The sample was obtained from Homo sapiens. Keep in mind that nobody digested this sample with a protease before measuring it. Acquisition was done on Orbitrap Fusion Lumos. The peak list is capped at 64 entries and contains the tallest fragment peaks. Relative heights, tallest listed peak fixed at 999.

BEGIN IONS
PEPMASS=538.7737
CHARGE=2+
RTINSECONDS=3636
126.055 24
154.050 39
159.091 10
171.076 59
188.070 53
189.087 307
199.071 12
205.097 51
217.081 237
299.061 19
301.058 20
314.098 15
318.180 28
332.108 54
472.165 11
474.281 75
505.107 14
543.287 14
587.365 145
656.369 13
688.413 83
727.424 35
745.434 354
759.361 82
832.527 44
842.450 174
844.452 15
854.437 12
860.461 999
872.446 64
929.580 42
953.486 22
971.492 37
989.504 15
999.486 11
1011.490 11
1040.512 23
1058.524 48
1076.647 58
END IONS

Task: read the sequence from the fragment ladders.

The precursor is at m/z 538.7737, its charge is 2+, and its neutral mass is 1075.533 Da.

The y series is read from the C-terminus and starts from water plus a proton (19.018):
y1 205.097: +186.079 = W
y2 318.180: +113.083 = L/I
y3 474.281: +156.101 = R
y4 587.365: +113.084 = L/I
y5 688.413: +101.048 = T
y6 745.434: +57.021 = G
y7 860.461: +115.027 = D
y8 989.504: +129.043 = E
From: last y ion; to: whole peptide (MH+); difference: 87.04 = S

The b ladder begins at 1.007 (a proton) and is read from the N-terminus:
b2 217.081: +216.074 = a mass that would fit C + L/I, or D + T, or E + S
b3 332.108: +115.027 = D
b ion 759.361: +427.253 = a gap of unknown composition
b ion 872.446: +113.085 = L/I
From the end of the b ladder to the whole peptide (MH+, less water): 186.08 = W

The matched peptide reads SEDGTLRLW and has a calculated mass of 1075.530 Da. The steps do not tell L from I, so the letters chosen there are not shown by the ladders.

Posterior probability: 99%
Assignments:
y7 860.461
y6 745.434
a2 189.087
b2 217.081
y7-H2O 842.450
y4 587.365
y5 688.413
b7 759.361
y3 474.281
b8 872.446
b3 332.108
y1 205.097
y8-H2O 971.492
y6-H2O 727.424
y2 318.180
y8 989.504
a8 844.452
b3-H2O 314.098
b2-H2O 199.071
b8-H2O 854.437
b5-H2O 472.165
immonium W 159.091